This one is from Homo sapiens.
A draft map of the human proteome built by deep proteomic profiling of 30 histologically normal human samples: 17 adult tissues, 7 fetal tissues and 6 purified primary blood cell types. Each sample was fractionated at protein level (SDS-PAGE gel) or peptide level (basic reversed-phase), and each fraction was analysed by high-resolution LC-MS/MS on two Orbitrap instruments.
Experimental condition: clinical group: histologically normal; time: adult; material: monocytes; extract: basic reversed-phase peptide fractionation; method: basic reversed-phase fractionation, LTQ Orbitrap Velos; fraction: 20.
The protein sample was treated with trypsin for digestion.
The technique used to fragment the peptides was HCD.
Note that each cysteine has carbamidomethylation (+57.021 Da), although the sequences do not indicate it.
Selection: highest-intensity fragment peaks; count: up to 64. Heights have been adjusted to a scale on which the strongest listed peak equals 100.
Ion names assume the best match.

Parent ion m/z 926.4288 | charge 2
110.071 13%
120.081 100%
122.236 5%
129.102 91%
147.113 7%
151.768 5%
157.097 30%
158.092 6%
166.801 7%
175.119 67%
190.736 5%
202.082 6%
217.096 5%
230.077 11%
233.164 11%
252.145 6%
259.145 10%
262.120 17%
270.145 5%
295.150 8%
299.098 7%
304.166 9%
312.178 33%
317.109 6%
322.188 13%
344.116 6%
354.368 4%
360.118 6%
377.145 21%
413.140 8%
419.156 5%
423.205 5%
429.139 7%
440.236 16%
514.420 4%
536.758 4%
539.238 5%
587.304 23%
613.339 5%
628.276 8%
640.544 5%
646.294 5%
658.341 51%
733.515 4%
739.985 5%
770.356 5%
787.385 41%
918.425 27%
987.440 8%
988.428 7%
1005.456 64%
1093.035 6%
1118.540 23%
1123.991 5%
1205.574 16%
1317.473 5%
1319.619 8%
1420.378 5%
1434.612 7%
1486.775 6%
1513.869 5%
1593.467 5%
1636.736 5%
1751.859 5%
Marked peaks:
175.119: y1 +R
312.178: y2 +H
440.236: y3 +Q
587.304: y4 +F
658.341: y5 +A
787.385: y6 +E
918.425: y7 +M
1005.456: y8 +S
1118.540: y9 +L
1205.574: y10 +S
1319.619: y11 +N
157.097: b1 +[Carbamyl]-I
304.166: b2 +F
158.092: y1-NH3
295.150: y2-NH3
770.356: y6-NH3
987.440: y8-H2O
988.428: y8-NH3
129.102: a1
202.082: int NS
230.077: int ND
262.120: int FN
299.098: int DNS-H2O
317.109: int DNS
377.145: int FND
110.071: imm. H
120.081: imm. F
Interpretation: [Carbamyl]-IFNDNSLSMEAFQHR, 99%
Formula: C79H118N24O26S; Theoretical neutral mass: 1850.8370 Da; Precursor mass error: +3.3 ppm; Bonds covered: 13 of 14; Source protein: Signal transducer and activator of transcription 6 (STAT6, P42226); Species: Homo sapiens; Observed mass: 1850.843 Da